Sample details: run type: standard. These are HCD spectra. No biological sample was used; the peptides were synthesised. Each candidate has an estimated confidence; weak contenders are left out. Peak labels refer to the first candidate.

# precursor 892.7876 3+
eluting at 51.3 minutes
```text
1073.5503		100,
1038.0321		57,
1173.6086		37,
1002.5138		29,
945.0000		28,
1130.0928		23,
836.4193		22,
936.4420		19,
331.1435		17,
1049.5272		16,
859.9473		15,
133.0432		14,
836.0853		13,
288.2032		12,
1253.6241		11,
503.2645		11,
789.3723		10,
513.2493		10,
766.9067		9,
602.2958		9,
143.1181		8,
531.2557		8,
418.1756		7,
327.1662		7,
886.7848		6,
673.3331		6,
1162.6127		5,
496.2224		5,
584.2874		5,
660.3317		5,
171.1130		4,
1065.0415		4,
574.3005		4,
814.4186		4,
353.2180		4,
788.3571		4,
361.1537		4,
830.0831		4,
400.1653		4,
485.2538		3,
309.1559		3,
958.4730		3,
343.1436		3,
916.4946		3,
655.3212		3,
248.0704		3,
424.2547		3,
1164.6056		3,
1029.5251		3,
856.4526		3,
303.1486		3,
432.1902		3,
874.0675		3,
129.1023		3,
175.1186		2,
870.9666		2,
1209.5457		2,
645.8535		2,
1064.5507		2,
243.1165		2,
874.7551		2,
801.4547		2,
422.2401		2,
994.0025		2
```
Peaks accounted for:
y(1) +R 175.1186
y(2) +L 288.2032
y(5) +EQD 660.3317
y(6) +E 789.3723
y(7) +F 936.4420
y(8) +L 1049.5272
y(9) +I 1162.6127
y(10)^2+ +K 645.8535
y(12)^2+ +NQ 766.9067
y(13)^2+ +W 859.9473
y(14)^2+ +L 916.4946
y(15)^2+ +G 945.0000
y(16)^2+ +D 1002.5138
y(17)^2+ +A 1038.0321
y(19)^2+ +LA 1130.0928
y(20)^2+ +S 1173.6086
y(21)^2+ +C(cam) 1253.6241
y(21)^3+ 836.0853
b(2) +GL 171.1130
b(3) +C(cam) 331.1435
b(4) +S 418.1756
b(5) +L 531.2557
b(6) +A 602.2958
b(7) +A 673.3331
b(8) +D 788.3571
b(10) +GL 958.4730
b(15)^2+ 814.4186
b(16)^2+ +L 870.9666
y(16)-17^2+ 994.0025
y(17)-17^2+ 1029.5251
y(20)-18^2+ 1164.6056
b(4)-18 400.1653
b(5)-18 513.2493
b(6)-18 584.2874
b(7)-18 655.3212
a(2) 143.1181
a(3) 303.1486
a(5) 503.2645
a(6) 574.3005
parent-18^3+ 886.7848
int. C(cam)S 248.0704
int. LC(cam)S-18 343.1436
int. LC(cam)S 361.1537
int. C(cam)SLA 432.1902
immonium C(cam) 133.0432
y(21)^3+ iso1 836.4193
Shortlist: {"GLC(cam)SLAADGLWNQKILFEEQDLR": 0.99}
PTMs: carbamidomethylation on C3 | Precursor mass error: +1.2 ppm | Intensity explained: 75% | Bonds covered: 18 of 22